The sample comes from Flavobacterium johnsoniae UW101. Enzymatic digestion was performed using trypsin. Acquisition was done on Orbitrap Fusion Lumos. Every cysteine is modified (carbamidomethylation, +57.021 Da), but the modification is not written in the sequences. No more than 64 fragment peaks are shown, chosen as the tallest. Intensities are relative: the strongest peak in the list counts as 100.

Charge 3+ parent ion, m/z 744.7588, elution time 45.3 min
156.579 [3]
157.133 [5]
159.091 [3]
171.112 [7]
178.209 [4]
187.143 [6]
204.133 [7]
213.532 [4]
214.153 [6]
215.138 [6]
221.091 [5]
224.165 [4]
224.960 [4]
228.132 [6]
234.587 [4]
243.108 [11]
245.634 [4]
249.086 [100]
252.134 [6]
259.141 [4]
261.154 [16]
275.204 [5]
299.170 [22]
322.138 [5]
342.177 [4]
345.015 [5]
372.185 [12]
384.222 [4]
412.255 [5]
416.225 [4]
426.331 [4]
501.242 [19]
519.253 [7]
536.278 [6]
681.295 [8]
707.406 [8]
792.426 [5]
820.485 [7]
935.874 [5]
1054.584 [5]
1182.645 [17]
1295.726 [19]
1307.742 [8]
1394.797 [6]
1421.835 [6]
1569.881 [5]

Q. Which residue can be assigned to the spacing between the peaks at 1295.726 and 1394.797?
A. The separation is 99.071, consistent with valine (V) at residue mass 99.068.

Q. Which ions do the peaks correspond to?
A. y2 = 275.204, y6 = 707.406, y7 = 820.485, y9 = 1054.584, y11 = 1182.645, y12 = 1295.726, y13 = 1394.797, b2 = 171.112, b3 = 299.170, b4 = 412.255, int. NQV = 342.177

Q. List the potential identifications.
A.
  AVQIALNQVLGAYAIAVFDKK [99%]

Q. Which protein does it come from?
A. Glutamine--fructose-6-phosphate aminotransferase [isomerizing] (glmS, A5FLQ7), residues 149 to 169.

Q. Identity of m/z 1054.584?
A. The ion y9 gives the peak at m/z 1054.584; it corresponds to the last 9 residues (YAIAVFDKK), charge 1+.

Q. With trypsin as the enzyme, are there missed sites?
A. 1 (after K20).